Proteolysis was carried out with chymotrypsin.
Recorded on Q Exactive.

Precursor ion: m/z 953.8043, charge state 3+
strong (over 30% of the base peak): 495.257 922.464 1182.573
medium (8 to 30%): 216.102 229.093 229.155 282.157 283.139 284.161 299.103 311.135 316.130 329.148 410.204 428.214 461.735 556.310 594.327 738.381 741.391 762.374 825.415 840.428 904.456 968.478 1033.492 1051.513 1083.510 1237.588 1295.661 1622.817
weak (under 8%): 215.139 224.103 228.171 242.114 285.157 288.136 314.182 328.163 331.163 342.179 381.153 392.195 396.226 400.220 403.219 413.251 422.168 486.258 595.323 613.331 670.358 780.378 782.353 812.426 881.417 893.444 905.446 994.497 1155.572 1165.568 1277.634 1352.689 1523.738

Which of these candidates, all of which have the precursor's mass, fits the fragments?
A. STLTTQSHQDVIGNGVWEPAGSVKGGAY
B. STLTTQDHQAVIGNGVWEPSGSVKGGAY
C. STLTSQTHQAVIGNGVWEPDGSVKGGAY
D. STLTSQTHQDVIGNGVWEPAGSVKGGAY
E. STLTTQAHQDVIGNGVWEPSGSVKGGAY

E, STLTTQAHQDVIGNGVWEPSGSVKGGAY. How many b and y ions match? 4 for A, 16 for B, 4 for C, 4 for D and 18 for E.

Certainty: 0.99
Fragment annotation: 215.139 -> int(TL), 224.103 -> int(PSG-H2O), 228.171 -> int(VK), 229.093 -> int(GNG), 242.114 -> int(PSG), 284.161 -> b3-H2O, 285.157 -> int(IGN), 288.136 -> int(WE-CO), 314.182 -> int(KGGA), 316.130 -> int(WE), 328.163 -> int(GNGV), 329.148 -> int(PSGS), 331.163 -> int(TTQ), 342.179 -> int(IGNG), 381.153 -> int(HQD), 403.219 -> b4, 428.214 -> int(PSGSV), 461.735 -> y10^2, 486.258 -> b5-H2O, 495.257 -> y5, 556.310 -> int(PSGSVK), 594.327 -> y6, 738.381 -> y8, 762.374 -> b15^2, 812.426 -> a8, 825.415 -> y9, 840.428 -> b8, 904.456 -> y10-H2O, 905.446 -> y10-NH3, 922.464 -> y10, 968.478 -> b9, 1033.492 -> y11-H2O, 1051.513 -> y11, 1083.510 -> b10, 1165.568 -> b11-NH3, 1182.573 -> b11, 1237.588 -> y12, 1277.634 -> b12-H2O, 1295.661 -> b12, 1352.689 -> b13, 1523.738 -> b15, 1622.817 -> b16